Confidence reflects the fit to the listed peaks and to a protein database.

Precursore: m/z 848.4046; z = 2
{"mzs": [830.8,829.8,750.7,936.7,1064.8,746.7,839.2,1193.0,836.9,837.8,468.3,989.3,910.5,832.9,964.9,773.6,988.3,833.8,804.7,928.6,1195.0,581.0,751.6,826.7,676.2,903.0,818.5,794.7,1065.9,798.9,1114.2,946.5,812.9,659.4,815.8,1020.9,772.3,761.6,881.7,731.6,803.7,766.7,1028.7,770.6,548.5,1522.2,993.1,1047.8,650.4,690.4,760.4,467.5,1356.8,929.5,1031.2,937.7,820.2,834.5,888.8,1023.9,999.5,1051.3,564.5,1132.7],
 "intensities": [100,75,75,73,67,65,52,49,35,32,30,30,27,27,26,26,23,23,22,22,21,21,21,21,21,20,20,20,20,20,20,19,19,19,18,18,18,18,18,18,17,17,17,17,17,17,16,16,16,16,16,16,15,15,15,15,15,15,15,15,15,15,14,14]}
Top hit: ESESAQQSVWELFR, probability 0.90
Modifications: none | Formula: C74H110N20O26 | Calculated mass: 1694.7900 Da | Explained intensity: 32% | Bonds covered: 6 of 13 | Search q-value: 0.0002 | Precursor neutral mass: 1694.795 Da | Stretches of unproven order: E1-E3, S4-A5, S8-V9, E11-R14
Ions assigned: 750.7 [y5]; 936.7 [y7]; 1064.8 [y8]; 839.2 [prec-H2O++]; 1193.0 [y9]; 928.6 [b9-H2O]; 751.6 [y5 iso1]; 676.2 [y11++]; 1065.9 [y8 iso1]; 946.5 [b9]; 1047.8 [y8-NH3]; 760.4 [b7]; 1356.8 [b12-H2O]; 929.5 [b9-H2O iso1]; 937.7 [y7 iso1]; 564.5 [y4]; 1132.7 [b10]

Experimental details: Source species: Selaginella moellendorffii. Sample details: run type: fraction series; material: green tissue; extract: native protein extract, size exclusion chromatography; fraction: SEC fraction 03. Protease: trypsin. Data acquired on Orbitrap Fusion Lumos. Fragment tolerance: 0.5 m/z.